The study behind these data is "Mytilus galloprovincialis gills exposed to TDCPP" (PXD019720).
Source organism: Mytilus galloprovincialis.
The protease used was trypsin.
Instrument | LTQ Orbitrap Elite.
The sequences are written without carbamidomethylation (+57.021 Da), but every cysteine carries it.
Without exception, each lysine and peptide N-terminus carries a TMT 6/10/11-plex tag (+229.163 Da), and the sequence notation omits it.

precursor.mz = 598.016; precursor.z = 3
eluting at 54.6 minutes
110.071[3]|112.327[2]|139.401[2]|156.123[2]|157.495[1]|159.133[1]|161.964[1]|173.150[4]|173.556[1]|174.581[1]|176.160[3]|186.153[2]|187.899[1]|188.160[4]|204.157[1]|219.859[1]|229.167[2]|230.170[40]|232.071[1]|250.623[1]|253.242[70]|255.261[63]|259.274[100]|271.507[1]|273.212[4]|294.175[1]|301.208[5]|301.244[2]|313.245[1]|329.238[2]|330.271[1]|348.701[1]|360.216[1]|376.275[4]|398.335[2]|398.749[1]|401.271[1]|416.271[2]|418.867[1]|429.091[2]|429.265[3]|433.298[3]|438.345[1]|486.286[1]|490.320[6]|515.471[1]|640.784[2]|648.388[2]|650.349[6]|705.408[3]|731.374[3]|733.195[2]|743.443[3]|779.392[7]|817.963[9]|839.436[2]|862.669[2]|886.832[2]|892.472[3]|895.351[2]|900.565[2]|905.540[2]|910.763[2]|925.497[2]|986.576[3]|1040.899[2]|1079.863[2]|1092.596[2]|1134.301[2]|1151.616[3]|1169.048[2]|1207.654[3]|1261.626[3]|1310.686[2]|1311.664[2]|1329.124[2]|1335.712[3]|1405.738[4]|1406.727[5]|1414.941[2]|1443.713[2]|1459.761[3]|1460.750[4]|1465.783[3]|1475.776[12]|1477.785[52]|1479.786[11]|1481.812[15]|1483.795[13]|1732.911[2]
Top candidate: AQGGKIECGGK, probable
Formula: C68[13C]12H137N18[15N]3O22S
Calculated mass: 1791.0281 Da
Share of listed intensity explained: 15%
Backbone bonds with an ion: 9 of 10
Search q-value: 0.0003
Protein match: aldehyde dehydrogenase (NAD(+)) (MGAL_10B008825, A0A8B6G8I1)
Residues: 192-202
Species: Mytilus galloprovincialis
Residues the ladder does not order: G4-K5
Identified fragments: 230.170 is whole tag, 273.212 is a1, 301.208 is b1, 376.275 is y1, 401.271 is a2, 416.271 is y2-17, 429.265 is b2, 433.298 is y2, 486.286 is b3, 490.320 is y3, 650.349 is y4, 779.392 is y5, 892.472 is y6, 900.565 is b5